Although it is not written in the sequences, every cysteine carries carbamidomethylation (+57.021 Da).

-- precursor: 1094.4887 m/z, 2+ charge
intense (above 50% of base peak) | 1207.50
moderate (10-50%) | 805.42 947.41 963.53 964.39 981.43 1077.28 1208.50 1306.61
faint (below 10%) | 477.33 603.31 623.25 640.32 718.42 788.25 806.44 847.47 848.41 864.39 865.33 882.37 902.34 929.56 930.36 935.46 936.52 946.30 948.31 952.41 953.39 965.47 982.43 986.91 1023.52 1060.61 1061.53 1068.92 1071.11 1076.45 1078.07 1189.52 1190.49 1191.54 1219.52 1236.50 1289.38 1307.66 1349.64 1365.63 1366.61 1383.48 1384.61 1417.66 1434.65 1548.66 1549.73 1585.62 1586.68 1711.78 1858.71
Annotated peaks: 603.31 [y5], 805.42 [y7 +SD], 952.41 [y8 +F], 1023.52 [y9 +A], 1207.50 [y11 +PS], 1306.61 [y12 +V], 1434.65 [y13 +Q], 1548.66 [y14 +N], 1711.78 [y15 +Y], 930.36 [y16²⁺ +F], 882.37 [b7], 981.43 [b8 +V], 1236.50 [b11 +PSA], 1383.48 [b12 +F], 1189.52 [y11-H2O], 1190.49 [y11-NH3], 623.25 [b5-NH3], 864.39 [b7-H2O], 865.33 [b7-NH3], 963.53 [b8-H2O], 964.39 [b8-NH3], 1219.52 [b11-NH3], 1365.63 [b12-H2O], 1366.61 [b12-NH3], 806.44 [y7+i], 965.47 [b8-NH3+i], 982.43 [b8+i], 1191.54 [y11-NH3+i], 1208.50 [y11+i], 1307.66 [y12+i], 1384.61 [b12+i], 1549.73 [y14+i]
Candidate peptides:
1. NTNFYNQVPSAFSDNNNNK, 99%
Modifications: none
Monoisotopic mass: 2186.9617 Da
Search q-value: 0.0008
Source protein: ATPase histone chaperone YTA7 (YTA7, P40340)
Location: 344-362
Species: Saccharomyces cerevisiae
Observed mass: 2186.963 Da

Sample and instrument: This one is from Saccharomyces cerevisiae. Experimental condition: material: daughter cells; treatment: alpha-factor synchronization; time: one cell cycle after G1 release; fraction: fraction 8. The protein sample was treated with trypsin for digestion. Acquisition instrument: LTQ Orbitrap. The fragment scans are low resolution (about ±0.5 m/z).